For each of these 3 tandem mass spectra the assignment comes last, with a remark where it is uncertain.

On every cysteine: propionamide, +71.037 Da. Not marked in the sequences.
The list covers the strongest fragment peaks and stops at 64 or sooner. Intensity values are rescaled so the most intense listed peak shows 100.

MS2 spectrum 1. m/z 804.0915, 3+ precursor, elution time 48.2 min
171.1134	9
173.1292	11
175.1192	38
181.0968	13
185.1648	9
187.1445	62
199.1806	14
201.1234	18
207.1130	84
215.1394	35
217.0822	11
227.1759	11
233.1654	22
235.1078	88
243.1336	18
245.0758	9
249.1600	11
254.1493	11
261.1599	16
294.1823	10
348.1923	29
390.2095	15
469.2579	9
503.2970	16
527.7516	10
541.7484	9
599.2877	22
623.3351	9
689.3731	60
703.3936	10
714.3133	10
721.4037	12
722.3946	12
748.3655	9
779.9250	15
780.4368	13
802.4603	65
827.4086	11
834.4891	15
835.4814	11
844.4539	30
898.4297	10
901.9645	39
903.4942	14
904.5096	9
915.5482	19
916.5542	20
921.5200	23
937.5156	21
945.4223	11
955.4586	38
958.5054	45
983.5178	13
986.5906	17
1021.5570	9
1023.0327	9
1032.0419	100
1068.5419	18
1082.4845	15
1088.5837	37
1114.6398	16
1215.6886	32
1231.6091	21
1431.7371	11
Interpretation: not identified

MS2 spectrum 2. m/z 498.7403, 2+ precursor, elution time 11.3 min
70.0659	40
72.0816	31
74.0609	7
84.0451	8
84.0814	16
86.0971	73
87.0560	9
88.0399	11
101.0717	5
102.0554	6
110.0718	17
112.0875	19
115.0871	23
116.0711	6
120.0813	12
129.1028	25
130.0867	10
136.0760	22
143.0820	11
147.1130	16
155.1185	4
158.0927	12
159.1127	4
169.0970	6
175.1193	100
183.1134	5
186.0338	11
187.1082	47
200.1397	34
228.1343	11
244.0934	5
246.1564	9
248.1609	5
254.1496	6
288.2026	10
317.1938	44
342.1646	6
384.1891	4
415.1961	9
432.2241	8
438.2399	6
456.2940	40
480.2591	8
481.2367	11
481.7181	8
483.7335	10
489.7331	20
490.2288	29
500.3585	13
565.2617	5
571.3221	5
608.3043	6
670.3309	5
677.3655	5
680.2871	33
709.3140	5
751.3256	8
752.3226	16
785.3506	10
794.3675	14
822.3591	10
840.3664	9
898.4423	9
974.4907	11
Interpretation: NLSVEDAAR with a sodium ion in place of a proton (+21.982 Da) (unlocalised)
Confidence: 0.90
Annotated peaks:
* 72.0816 = immonium V
* 86.0971 = immonium L/I
* 87.0560 = a(1)+
* 88.0399 = immonium D
* 112.0875 = immonium R-NH3
* 115.0871 = internal AA-CO
* 143.0820 = internal AA
* 158.0927 = y(1)-NH3+
* 159.1127 = internal SV-CO
* 169.0970 = internal SV-H2O
* 175.1193 = y(1)+
* 187.1082 = internal SV
* 200.1397 = a(2)+
* 228.1343 = b(2)+
* 246.1564 = y(2)+
* 317.1938 = y(3)+
* 415.1961 = y(4)-NH3+
* 432.2241 = y(4)+
* 489.7331 = p-H2O++
* 490.2288 = p-NH3++
* 565.2617 = b(5)+
* 680.2871 = b(6)+
* 751.3256 = b(7)+
* 752.3226 = y(7)-NH3+
* 794.3675 = a(8)+
* 822.3591 = b(8)+

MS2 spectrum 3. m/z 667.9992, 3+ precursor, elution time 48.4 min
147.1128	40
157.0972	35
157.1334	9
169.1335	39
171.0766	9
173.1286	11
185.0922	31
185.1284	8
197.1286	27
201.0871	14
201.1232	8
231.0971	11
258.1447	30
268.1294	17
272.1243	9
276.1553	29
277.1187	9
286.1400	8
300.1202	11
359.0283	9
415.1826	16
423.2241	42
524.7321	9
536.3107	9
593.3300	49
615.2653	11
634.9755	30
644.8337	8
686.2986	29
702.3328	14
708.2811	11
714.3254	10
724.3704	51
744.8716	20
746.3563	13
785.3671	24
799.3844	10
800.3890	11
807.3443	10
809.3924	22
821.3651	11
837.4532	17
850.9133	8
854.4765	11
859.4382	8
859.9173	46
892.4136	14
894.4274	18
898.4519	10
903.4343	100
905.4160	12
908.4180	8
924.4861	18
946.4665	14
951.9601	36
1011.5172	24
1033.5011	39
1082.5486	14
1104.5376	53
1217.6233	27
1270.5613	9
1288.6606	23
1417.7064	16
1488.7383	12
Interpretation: no peptide assigned

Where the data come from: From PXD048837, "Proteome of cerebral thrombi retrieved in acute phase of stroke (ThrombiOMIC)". The sample derives from Homo sapiens. Sample details: material: cerebral thrombus; clinical group: acute ischemic stroke with large vessel occlusion; treatment: mechanical thrombectomy; extract: gel portion 130-40 kDa, in-gel tryptic digest. Enzyme: trypsin. Instrument = Q Exactive; fragmentation = HCD.